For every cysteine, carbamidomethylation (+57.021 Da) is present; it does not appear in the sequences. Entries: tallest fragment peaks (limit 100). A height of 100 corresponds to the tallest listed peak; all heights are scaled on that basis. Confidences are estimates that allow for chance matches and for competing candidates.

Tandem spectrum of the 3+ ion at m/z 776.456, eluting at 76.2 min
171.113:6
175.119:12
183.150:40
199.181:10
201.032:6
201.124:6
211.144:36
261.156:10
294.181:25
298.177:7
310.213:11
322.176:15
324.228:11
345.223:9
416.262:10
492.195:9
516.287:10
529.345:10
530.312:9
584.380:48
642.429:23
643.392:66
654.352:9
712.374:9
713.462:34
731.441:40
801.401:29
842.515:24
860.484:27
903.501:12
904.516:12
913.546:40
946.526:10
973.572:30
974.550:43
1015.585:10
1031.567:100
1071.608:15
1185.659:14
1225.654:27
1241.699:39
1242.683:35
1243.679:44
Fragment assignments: 261.156 y2 +NK; 584.380 y5 +PLL; 731.441 y6 +F; 860.484 y7 +E; 973.572 y8 +L; 530.312 b4; 643.392 b5 +I; 903.501 b7 +PY; 974.550 b8 +A; 1031.567 b9 +G; 516.287 b9++; 1241.699 b11 +PI; 175.119 b3-H2O++; 183.150 int(PL-CO); 211.144 int(PL); 324.228 int(PIL)
Suggested sequence: RPLYIPYAGPILLEFPLLNK 99%
Modifications: none
Molecular formula: C115H179N25O26
Theoretical neutral mass: 2326.3453 Da
Matched intensity: 54%
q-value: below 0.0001

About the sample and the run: Protease for the digest: trypsin. The instrument was Q Exactive HF, and the fragmentation method was HCD.